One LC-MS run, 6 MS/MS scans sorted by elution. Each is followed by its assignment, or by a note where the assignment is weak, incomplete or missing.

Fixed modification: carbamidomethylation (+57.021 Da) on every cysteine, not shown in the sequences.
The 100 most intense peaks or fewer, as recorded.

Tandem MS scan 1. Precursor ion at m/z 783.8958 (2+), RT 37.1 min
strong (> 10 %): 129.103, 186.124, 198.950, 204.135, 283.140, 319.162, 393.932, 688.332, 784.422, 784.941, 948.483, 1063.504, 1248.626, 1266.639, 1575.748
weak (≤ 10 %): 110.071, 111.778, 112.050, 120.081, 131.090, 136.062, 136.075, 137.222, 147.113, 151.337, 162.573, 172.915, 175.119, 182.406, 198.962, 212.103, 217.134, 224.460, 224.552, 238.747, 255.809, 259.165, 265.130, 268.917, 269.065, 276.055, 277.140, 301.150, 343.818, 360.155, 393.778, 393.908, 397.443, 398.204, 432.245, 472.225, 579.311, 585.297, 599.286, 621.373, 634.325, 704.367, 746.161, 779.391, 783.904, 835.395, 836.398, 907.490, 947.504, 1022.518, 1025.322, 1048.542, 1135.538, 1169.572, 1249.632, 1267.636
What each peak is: 120.081 = imm. F, 129.103 = y1-H2O, 147.113 = y1, 186.124 = y2-H2O, 204.135 = y2, 283.140 = b3-H2O, 301.150 = b3, 319.162 = y3, 360.155 = internal-PFD, 398.204 = b4, 432.245 = y4, 579.311 = y5, 585.297 = y10²⁺, 688.332 = internal-PFDKEA, 779.391 = y7, 907.490 = y8, 1022.518 = y9, 1135.538 = b10, 1248.626 = b11, 1249.632 = b11 M+1, 1266.639 = y11, 1267.636 = y11 M+1
First choice: DGKPFDKEAFIN(+0.98)GK
Reliability: 99%
Formula: C71H107N17O23 | Monoisotopic mass: 1565.7726 Da | Protein match: Phosphoglycerate kinase (pgk, A0A0B7GTT2)

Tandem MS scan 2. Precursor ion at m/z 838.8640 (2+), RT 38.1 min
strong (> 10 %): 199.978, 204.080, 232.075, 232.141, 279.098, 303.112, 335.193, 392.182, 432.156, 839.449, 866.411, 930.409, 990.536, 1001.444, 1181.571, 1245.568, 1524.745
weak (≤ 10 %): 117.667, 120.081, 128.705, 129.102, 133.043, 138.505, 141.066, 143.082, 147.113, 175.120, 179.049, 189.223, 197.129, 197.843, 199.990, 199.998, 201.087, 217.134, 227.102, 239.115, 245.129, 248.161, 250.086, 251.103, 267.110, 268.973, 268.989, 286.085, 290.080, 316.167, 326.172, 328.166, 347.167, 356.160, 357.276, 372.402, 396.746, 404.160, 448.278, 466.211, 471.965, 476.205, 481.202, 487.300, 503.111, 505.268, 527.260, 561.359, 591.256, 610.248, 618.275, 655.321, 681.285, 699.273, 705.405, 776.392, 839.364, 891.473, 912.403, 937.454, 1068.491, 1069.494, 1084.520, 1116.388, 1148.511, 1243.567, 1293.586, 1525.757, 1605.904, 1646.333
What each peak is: 120.081 = imm. F, 133.043 = a1, 143.082 = internal-AA, 175.120 = y1, 201.087 = internal-AE, 204.080 = a2, 217.134 = internal-PF-CO, 227.102 = internal-EP, 232.075 = b2, 232.141 = y2, 245.129 = internal-PF, 303.112 = b3, 316.167 = internal-PFA, 347.167 = y3, 404.160 = a4, 432.156 = b4, 527.260 = y5-CH4SO, 591.256 = y5, 866.411 = y9-CH4SO, 930.409 = y9, 937.454 = y10-CH4SO, 1001.444 = y10, 1084.520 = y11-CH4SO, 1148.511 = y11, 1181.571 = y12-CH4SO, 1245.568 = y12
First choice: CAAEPFAPGANPM(+15.99)N(+0.98)GR
Reliability: 99%
Formula: C69H105N21O24S2 | Monoisotopic mass: 1675.7083 Da | Protein match: Formate acetyltransferase (pflB, A0AAE6IX37)

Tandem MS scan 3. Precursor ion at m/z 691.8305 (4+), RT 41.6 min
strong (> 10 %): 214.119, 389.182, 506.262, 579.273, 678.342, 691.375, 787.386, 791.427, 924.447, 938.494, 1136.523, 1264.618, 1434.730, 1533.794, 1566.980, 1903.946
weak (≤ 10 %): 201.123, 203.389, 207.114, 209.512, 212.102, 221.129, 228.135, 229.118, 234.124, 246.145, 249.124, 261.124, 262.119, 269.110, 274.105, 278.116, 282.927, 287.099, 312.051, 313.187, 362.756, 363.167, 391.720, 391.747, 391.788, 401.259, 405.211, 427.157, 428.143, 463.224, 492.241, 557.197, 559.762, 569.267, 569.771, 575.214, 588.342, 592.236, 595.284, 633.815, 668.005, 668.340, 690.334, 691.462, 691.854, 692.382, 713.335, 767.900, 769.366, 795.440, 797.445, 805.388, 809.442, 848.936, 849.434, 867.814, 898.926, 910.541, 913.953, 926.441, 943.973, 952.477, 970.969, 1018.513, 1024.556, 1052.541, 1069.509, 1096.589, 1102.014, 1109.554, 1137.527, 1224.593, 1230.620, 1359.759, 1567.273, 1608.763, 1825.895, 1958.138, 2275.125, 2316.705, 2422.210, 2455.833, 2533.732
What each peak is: 214.119 = b2, 313.187 = b3, 363.167 = internal-TFN, 559.762 = y9-H2O²⁺, 787.386 = y6, 805.388 = b14-NH3²⁺, 848.936 = y14²⁺, 849.434 = y14²⁺ M+1, 924.447 = y7, 970.969 = y16²⁺, 1136.523 = y9, 1137.527 = y9 M+1, 1264.618 = y10, 1434.730 = y12, 1533.794 = y13, 1608.763 = b14-H2O, 1825.895 = y15
First choice: NVVTFNM(+15.99)DEYVGLKPDHPQSYHR via the M+2 peak
Reliability: 65%
Runners-up: NVVTFN(+0.98)M(+15.99)DEYVGLKPDHPQSYHR via the M+1 peak, probability 30%
The extra dalton could be deamidation or an isotope peak.
Protein match: Glucosamine-6-phosphate deaminase (nagB, A0A0B7GPS1)

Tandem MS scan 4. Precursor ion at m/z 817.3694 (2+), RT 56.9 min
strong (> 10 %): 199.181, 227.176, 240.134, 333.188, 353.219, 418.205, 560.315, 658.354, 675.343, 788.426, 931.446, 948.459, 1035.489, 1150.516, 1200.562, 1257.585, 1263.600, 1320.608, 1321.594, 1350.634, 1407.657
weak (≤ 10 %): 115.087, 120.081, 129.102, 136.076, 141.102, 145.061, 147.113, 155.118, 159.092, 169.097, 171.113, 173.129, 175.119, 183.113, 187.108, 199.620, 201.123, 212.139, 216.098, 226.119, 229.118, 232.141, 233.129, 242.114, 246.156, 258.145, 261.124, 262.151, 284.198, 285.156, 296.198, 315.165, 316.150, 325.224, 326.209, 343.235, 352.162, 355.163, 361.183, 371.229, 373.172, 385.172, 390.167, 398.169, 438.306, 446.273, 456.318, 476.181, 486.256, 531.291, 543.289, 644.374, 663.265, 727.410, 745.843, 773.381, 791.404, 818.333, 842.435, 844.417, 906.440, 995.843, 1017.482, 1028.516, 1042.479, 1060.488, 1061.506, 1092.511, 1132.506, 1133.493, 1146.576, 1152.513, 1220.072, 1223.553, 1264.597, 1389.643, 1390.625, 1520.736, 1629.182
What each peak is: 145.061 = b2, 159.092 = imm. W, 175.119 = y1, 232.141 = y2, 242.114 = b3, 352.162 = b5-H2O, 361.183 = y3, 418.205 = y4, 531.291 = y5, 644.374 = y6, 727.410 = y7-CH4SO, 791.404 = y7, 842.435 = y8-CH4SO, 906.440 = y8, 1028.516 = y9-CH4SO, 1092.511 = y9, 1200.562 = y11-CH4SO, 1257.585 = y12-CH4SO, 1321.594 = y12
First choice: SGPAGGDWDM(+15.99)LIGEGR
Reliability: 90%
Formula: C68H104N20O25S | Monoisotopic mass: 1632.7202 Da | Termini: one end was not made by the enzyme

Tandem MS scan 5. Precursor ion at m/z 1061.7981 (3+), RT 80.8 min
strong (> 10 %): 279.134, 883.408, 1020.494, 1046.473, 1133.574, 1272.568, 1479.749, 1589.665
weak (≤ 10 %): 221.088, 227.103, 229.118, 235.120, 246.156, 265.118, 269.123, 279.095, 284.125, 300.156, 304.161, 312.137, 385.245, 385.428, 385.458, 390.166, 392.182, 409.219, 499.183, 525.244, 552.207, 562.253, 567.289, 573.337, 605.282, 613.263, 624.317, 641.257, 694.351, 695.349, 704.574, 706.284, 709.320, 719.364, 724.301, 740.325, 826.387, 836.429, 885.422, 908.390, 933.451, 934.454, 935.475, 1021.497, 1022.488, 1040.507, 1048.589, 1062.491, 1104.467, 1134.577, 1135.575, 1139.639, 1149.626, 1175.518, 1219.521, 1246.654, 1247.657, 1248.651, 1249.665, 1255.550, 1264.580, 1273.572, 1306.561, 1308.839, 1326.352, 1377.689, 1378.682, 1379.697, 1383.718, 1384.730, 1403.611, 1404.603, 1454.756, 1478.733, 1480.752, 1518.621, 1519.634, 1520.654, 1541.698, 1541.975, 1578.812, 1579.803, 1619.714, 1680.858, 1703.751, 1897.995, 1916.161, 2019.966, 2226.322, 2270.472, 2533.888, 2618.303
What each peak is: 227.103 = internal-PE, 246.156 = y2, 265.118 = internal-TY, 279.095 = internal-YD, 300.156 = internal-LAD, 390.166 = internal-PEY, 409.219 = y3, 499.183 = b4, 552.207 = b5-H2O, 567.289 = y5, 613.263 = a6, 641.257 = b6, 695.349 = y6, 706.284 = internal-PEYGMQ, 740.325 = b7, 826.387 = y7, 883.408 = y8, 1046.473 = y9, 1175.518 = y10, 1255.550 = y11-NH3, 1272.568 = y11, 1273.572 = y11 M+1, 1403.611 = y12, 1404.603 = y12 M+1, 1589.665 = y14
First choice: GYYDAAVN(+0.98)AYQTYLADMPEYGMQSAYAR
Reliability: 45%
Runners-up: GYYDAAVNAYQTYLADMPEYGMQSAYAR via the M+1 peak, probability 25%; GYYDAAVNAYQ(+0.98)TYLADMPEYGMQSAYAR, probability 15%
The extra dalton could be deamidation or an isotope peak.
Protein match: Tetratricopeptide repeat protein (FUT82_16305, A0A0B7H1E2)

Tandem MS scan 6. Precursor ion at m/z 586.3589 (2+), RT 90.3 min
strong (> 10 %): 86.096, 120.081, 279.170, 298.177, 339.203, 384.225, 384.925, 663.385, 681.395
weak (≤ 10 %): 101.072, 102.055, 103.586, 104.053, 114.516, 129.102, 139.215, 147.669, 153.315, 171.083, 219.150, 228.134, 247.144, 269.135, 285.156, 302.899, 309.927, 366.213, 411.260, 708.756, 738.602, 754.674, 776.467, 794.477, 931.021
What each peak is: 86.096 = imm. L/I, 101.072 = a1, 120.081 = imm. F, 219.150 = internal-VF-CO, 228.134 = b2, 247.144 = internal-VF, 279.170 = y2, 285.156 = b3, 298.177 = internal-PSI, 366.213 = b4-H2O, 384.225 = b4, 411.260 = internal-PSII, 663.385 = b7-H2O, 681.395 = b7, 776.467 = b8-H2O, 794.477 = b8
First choice: QVGVPSIIVFL
Reliability: 99%
Formula: C57H94N12O14 | Monoisotopic mass: 1170.7012 Da | Termini: one end was not made by the enzyme

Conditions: Recorded for this sample: organism: Treponema phagedenis; material: cell pellet. Proteolytic enzyme: trypsin. The experiment used Q Exactive as its mass spectrometer.